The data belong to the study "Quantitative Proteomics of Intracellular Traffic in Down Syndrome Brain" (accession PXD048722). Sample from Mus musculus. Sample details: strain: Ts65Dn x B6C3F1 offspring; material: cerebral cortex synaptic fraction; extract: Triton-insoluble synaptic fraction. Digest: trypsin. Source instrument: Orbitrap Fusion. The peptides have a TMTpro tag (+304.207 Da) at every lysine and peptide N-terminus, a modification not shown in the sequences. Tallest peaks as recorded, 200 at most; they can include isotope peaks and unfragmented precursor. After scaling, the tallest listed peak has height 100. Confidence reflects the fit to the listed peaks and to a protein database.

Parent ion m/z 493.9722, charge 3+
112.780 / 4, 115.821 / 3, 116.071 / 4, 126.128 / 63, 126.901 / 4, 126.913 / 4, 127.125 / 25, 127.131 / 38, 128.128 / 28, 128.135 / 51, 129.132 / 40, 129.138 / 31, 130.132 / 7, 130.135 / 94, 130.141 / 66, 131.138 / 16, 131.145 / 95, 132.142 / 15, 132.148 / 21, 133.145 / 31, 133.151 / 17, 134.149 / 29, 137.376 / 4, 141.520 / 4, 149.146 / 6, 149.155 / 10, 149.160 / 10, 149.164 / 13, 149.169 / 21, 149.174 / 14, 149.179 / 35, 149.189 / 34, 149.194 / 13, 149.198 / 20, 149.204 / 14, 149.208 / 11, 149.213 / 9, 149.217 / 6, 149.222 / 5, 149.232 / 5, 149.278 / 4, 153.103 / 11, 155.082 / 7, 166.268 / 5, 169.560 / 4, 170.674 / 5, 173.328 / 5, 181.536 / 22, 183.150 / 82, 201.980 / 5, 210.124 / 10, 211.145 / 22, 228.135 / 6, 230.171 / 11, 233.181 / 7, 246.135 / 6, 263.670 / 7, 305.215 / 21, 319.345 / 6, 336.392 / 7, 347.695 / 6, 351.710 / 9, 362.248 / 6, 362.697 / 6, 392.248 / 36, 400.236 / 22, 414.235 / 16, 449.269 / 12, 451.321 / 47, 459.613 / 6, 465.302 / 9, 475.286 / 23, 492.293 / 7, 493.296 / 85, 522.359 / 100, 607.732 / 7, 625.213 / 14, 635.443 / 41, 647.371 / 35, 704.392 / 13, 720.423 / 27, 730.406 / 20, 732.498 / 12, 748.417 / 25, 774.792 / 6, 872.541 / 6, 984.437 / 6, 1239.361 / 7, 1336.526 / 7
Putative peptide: STPGTPLAK
Match confidence: 99%
Modified residues: only the fixed ones; Chemical formula: C54[13C]14H116N12[15N]4O19; Mass error: -0.4 ppm; Cleavages seen: 6 of 8; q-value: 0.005; Species: Mus musculus; Observed mass: 1478.895 Da; Residues the ladder does not order: T2-G4
Labelled peaks:
451.321,y1
522.359,y2
635.443,y3
732.498,y4
392.248,b1
647.371,b4
748.417,b5
475.286,b2-H2O
730.406,b5-H2O
465.302,a2
720.423,a5
305.215,whole tag
126.128,tag reporter
127.125,tag reporter
127.131,tag reporter
128.128,tag reporter
128.135,tag reporter
129.132,tag reporter
129.138,tag reporter
130.132,tag reporter
130.135,tag reporter
130.141,tag reporter
131.138,tag reporter
131.145,tag reporter
132.142,tag reporter
132.148,tag reporter
133.145,tag reporter
133.151,tag reporter
134.149,tag reporter